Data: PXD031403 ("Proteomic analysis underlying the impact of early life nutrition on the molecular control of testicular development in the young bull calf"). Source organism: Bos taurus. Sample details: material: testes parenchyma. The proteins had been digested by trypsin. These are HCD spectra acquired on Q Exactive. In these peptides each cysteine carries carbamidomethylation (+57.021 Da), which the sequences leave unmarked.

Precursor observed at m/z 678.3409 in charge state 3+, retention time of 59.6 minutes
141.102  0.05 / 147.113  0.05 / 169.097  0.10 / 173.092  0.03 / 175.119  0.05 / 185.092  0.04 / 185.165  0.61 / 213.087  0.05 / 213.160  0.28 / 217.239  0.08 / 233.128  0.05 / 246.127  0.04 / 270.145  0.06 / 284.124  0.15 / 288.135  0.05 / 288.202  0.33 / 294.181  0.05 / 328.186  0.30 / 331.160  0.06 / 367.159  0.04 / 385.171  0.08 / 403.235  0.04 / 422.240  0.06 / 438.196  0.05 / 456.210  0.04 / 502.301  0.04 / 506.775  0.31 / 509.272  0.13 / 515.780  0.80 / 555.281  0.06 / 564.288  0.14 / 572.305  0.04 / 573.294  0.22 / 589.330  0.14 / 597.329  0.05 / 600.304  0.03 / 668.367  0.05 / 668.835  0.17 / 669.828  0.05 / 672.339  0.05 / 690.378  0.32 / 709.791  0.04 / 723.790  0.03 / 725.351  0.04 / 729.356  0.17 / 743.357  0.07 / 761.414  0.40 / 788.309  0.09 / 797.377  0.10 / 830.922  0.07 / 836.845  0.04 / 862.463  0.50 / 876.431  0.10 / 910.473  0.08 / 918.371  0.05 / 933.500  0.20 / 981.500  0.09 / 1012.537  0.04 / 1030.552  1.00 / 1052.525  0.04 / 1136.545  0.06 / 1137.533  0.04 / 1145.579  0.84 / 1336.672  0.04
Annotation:
173.092: b2
175.119: y1
284.124: b3-18
668.835: y11^2
672.339: prec-18^3
797.377: b16-17^2
830.922: y15^2
981.500: y18^2
1336.672: y11
Plausible peptides:
1. ATEAPAGVPPHPQDLEFTR 90%
Formula: C90H137N25O29; Calculated mass: 2032.0014 Da; Error: -0.3 ppm; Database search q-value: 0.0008; Precursor neutral mass: 2032.001 Da